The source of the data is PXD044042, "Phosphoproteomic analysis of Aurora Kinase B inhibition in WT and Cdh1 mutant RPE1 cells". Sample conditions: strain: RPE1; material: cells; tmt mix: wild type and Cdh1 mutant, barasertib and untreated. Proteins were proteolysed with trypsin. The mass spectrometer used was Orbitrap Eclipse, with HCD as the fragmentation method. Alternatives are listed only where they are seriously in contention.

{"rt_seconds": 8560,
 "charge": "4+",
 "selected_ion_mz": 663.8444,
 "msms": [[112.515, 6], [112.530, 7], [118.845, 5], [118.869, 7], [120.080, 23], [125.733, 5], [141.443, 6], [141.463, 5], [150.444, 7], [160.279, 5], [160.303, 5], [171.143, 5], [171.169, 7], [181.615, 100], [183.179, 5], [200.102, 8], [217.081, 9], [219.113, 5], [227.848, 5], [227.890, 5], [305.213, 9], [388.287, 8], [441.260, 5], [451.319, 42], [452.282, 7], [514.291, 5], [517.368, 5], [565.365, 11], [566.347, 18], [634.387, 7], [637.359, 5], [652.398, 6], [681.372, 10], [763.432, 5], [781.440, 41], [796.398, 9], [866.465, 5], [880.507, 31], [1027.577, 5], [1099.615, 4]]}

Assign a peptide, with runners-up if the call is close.
(tmtpro)-FLSEVFAQLTDEATDDDK(tmtpro)
Probability: 0.99

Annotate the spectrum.
y1 at 451.319 | b4 at 781.440 | b5 at 880.507 | imm. F at 120.080 | y2 at 566.347 | b2 at 565.365 | y3 at 681.372 | whole tag at 305.213 | y4 at 796.398 | SE internal at 217.081 | AQ internal at 200.102 | b1 at 452.282 | b3-H2O at 634.387 | b3 at 652.398 | b6 at 1027.577 | b4-H2O at 763.432 | FA internal at 219.113